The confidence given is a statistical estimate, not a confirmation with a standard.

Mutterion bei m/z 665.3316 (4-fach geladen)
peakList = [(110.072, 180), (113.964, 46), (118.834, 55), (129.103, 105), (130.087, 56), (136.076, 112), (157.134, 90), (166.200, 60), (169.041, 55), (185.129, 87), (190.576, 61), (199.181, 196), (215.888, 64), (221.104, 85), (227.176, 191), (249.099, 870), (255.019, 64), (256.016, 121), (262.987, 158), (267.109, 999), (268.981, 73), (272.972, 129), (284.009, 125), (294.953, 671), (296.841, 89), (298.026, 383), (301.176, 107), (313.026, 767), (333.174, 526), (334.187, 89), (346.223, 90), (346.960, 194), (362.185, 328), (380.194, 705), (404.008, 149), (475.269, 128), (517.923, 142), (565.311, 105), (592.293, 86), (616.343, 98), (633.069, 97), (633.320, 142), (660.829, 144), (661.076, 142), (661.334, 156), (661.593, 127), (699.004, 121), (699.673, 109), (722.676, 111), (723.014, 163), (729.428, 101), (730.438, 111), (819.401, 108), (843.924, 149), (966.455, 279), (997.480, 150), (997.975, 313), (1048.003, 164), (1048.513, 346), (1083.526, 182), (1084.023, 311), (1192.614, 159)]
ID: EHILATGSYDEHILLWDTRNM(ox)K (probable)
Modified residues: oxidation on M21 | Elemental formula: C117H180N32O37S | Calculated mass: 2657.2908 Da | Protein match: Diphthine methyltransferase (DPH7, Q9BTV6) | Protein positions: 252-273 | Species: Homo sapiens | Neutral mass: 2657.297 Da
Annotated peaks:
110.072: imm(H)
129.103: y1-H2O
130.087: y1-NH3
136.076: imm(Y)
157.134: int LA-CO
185.129: int LA
199.181: int IL-CO
227.176: int IL
249.099: b2-H2O
267.109: b2
301.176: y5-CH4SO^2
333.174: y5^2
362.185: b3-H2O
380.194: b3
475.269: b4-H2O
633.069: y21^4
633.320: y21^4 13C
660.829: precursor-H2O^4
661.076: precursor-NH3^4
699.004: b18^3
722.676: y18^3
723.014: y18^3 13C
843.924: y13^2
966.455: y7
997.480: b17^2
997.975: b17^2 13C
1048.003: b18^2
1048.513: b18^2 13C
1083.526: y18^2
1084.023: y18^2 13C
1192.614: y9

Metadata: The sample material stems from Homo sapiens. The proteins underwent trypsin digestion. The peptide ions were fragmented by HCD.